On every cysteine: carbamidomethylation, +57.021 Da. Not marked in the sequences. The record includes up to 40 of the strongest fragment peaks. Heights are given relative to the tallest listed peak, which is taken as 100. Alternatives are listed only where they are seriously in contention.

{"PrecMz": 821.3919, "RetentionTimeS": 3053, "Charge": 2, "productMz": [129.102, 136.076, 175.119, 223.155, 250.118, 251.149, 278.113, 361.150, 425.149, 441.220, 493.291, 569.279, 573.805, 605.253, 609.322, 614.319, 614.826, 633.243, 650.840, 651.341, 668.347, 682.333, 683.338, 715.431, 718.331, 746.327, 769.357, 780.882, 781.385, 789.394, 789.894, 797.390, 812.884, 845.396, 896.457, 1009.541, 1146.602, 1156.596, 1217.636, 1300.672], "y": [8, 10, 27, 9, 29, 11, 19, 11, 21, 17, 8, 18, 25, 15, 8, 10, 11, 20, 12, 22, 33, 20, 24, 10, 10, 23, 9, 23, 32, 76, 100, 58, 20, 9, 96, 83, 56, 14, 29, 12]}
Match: NYM[Oxidation]AHLVEVQHER
Reliability: confident
Next best: none
Chemical formula: C70H108N22O22S; Calculated mass: 1640.7729 Da; Intensity explained: 82%; Backbone bonds with an ion: 10 of 12; Taxon: Homo sapiens; Neutral mass: 1640.769 Da; Order taken from the database: N1-Y2, H11-E12
Labelled peaks: y1 +R 175.119 | y3 +HE 441.220 | y4 +Q 569.279 | y5 +V 668.347 | y6 +E 797.390 | y7 +V 896.457 | y8 +L 1009.541 | y9 +H 1146.602 | y9(2+) 573.805 | y10 +A 1217.636 | y10(2+) 609.322 | b2 +NY 278.113 | b3 +M[Oxidation] 425.149 | b5 +AH 633.243 | b6 +L 746.327 | b7 +V 845.396 | y11-64 1300.672 | b3-64 361.150 | b6-64 682.333 | a2 250.118 | a5 605.253 | a6 718.331 | parent-64(2+) 789.394 | parent-17(2+) 812.884 | internal HL-28 223.155 | internal HL 251.149 | imm. Y 136.076 | parent-64(2+) iso1 789.894

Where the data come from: Species: Homo sapiens. Experimental condition: run type: fraction series; strain: HEK293; material: cells; dose: 250 µg peptide; fraction: 05. Proteins were proteolysed with trypsin. The fragments were produced by HCD.